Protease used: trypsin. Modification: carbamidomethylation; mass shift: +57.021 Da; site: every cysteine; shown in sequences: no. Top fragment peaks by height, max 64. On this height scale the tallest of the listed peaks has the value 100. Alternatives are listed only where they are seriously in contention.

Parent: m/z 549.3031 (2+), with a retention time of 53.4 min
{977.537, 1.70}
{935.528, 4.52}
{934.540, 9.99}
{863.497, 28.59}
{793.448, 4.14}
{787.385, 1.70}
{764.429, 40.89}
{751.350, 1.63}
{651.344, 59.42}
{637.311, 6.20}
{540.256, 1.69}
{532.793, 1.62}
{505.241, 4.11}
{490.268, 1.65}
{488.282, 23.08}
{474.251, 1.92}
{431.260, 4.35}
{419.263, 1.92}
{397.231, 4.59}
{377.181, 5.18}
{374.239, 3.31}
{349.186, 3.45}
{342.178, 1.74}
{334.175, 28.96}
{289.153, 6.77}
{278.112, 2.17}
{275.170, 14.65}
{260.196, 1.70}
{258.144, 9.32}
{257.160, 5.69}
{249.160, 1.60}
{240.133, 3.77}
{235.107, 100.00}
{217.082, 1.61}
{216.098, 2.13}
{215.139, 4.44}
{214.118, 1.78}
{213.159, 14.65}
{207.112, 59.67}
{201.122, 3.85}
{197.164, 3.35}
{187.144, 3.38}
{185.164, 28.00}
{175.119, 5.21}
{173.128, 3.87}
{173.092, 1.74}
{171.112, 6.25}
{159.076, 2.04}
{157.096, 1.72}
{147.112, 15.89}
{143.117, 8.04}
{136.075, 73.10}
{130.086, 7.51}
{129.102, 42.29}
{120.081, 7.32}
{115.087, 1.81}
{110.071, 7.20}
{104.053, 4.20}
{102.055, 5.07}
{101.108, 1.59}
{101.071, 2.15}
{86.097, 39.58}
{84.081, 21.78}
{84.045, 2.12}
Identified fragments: 84.05: Imm-Q-NH3, 84.08: Imm-K-NH3, 86.10: Imm-L/I, 101.07: Imm-Q, 101.11: Imm-K, 129.10: y1-H2O, 130.09: y1-NH3, 136.08: Imm-Y, 143.12: internal-AV-CO, 147.11: y1, 157.10: internal-GV, 171.11: internal-AV, 185.16: internal-VI-CO, 207.11: a2, 213.16: internal-VI, 214.12: internal-GGV, 235.11: b2, 257.16: y2-H2O, 258.14: y2-NH3, 275.17: y2, 278.11: internal-YGG, 334.18: b3, 342.18: internal-GGVQ, 374.24: y3, 377.18: internal-YGGV, 431.26: y4, 488.28: y5, 651.34: y6, 764.43: y7, 863.50: y8, 934.54: y9
First choice: YAVIYGGVQK
Probability: 99%
PTMs: none
Elemental formula: C52H80N12O14
Calculated mass: 1096.5917 Da
Mass error: -0.0 ppm
Cleavages seen: 9 of 9
Neutral mass: 1096.592 Da
Stretches of unproven order: none